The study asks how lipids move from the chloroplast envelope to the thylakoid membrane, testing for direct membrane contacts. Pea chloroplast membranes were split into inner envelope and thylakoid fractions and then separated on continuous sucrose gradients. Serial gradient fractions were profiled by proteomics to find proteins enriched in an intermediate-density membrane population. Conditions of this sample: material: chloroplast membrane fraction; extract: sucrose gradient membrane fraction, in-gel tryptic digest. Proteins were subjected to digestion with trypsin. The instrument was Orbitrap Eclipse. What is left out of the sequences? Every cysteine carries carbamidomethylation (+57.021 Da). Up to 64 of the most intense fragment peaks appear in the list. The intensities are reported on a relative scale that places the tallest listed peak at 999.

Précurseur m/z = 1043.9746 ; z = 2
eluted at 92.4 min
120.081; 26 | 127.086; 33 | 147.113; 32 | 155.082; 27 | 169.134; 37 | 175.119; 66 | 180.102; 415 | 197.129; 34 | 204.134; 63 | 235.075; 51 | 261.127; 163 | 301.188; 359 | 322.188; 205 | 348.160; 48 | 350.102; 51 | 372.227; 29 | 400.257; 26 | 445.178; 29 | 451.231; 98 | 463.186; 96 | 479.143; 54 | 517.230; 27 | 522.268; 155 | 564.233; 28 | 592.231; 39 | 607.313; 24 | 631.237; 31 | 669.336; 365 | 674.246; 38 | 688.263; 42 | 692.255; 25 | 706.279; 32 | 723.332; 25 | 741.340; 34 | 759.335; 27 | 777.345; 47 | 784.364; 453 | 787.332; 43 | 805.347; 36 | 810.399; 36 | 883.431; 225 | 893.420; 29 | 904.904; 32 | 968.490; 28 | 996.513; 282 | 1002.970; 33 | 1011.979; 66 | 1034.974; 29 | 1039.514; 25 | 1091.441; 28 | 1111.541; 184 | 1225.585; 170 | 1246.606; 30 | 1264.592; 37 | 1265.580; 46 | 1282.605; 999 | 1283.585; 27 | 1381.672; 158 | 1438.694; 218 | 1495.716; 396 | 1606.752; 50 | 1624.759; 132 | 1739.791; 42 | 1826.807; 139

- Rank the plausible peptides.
  1) IM[+15.9949]SDEGGVGNDLVDFAEFR, 0.99

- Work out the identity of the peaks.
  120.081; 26 Imm-F | 127.086; 33 unknown | 147.113; 32 unknown | 155.082; 27 unknown | 169.134; 37 unknown | 175.119; 66 y1 | 180.102; 415 unknown | 197.129; 34 b2-CH4SO | 204.134; 63 unknown | 235.075; 51 internal M[+15.9949]S | 261.127; 163 b2 | 301.188; 359 unknown | 322.188; 205 y2 | 348.160; 48 b3 | 350.102; 51 internal M[+15.9949]SD | 372.227; 29 unknown | 400.257; 26 unknown | 445.178; 29 b4-H2O | 451.231; 98 y3 | 463.186; 96 b4 | 479.143; 54 internal M[+15.9949]SDE | 517.230; 27 unknown | 522.268; 155 y4 | 564.233; 28 a5 | 592.231; 39 b5 | 607.313; 24 unknown | 631.237; 31 b6-H2O | 669.336; 365 y5 | 674.246; 38 unknown | 688.263; 42 b7-H2O | 692.255; 25 unknown | 706.279; 32 b7 | 723.332; 25 unknown | 741.340; 34 b8-CH4SO | 759.335; 27 unknown | 777.345; 47 a8 | 784.364; 453 y6 | 787.332; 43 b8-H2O | 805.347; 36 b8 | 810.399; 36 unknown | 883.431; 225 y7 | 893.420; 29 unknown | 904.904; 32 y17-H2O++ | 968.490; 28 unknown | 996.513; 282 y8 | 1002.970; 33 unknown | 1011.979; 66 parent-CH4SO++ | 1034.974; 29 parent-H2O++ | 1039.514; 25 unknown | 1091.441; 28 b11 | 1111.541; 184 y9 | 1225.585; 170 y10 | 1246.606; 30 unknown | 1264.592; 37 y11-H2O | 1265.580; 46 y11-NH3 | 1282.605; 999 y11 | 1283.585; 27 unknown | 1381.672; 158 y12 | 1438.694; 218 y13 | 1495.716; 396 y14 | 1606.752; 50 y15-H2O | 1624.759; 132 y15 | 1739.791; 42 y16 | 1826.807; 139 y17

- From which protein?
  Proteasome subunit alpha type-3 (KIW84_011480, A0A9D5BF16, Pisum sativum), residues 102 to 120.

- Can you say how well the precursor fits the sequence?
  Calculated m/z: 1043.9729; error: +1.6 ppm.